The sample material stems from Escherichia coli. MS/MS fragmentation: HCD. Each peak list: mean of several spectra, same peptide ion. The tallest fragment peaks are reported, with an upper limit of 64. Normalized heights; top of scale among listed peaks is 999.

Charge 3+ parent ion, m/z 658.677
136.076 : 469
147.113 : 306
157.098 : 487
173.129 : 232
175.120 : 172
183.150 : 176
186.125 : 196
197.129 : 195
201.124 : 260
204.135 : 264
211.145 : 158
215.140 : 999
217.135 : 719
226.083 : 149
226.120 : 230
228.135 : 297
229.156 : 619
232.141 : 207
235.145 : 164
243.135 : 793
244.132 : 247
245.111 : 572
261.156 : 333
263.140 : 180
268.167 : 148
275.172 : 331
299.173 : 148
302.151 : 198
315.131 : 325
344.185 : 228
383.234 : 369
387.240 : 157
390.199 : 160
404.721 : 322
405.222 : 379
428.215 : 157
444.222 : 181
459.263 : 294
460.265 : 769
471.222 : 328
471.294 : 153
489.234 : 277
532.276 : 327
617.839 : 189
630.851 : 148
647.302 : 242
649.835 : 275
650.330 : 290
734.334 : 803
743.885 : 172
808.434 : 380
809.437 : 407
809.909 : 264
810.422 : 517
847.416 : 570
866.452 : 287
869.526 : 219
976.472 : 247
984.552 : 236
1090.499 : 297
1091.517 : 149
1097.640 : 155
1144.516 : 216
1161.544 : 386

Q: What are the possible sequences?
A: IELDQDYIDERLPVAGK [confident, 99%]

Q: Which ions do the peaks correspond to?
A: 136.08 immonium Y | 147.11 y1 | 186.13 y2-H2O | 204.14 y2 | 215.14 a2 | 228.14 VAG internal | 243.14 b2 | 268.17 PVA internal | 275.17 y3 | 471.29 y5 | 630.85 y11++ | 809.91 y14++ | 866.45 y15++ | 869.53 y8 | 984.55 y9 | 1097.64 y10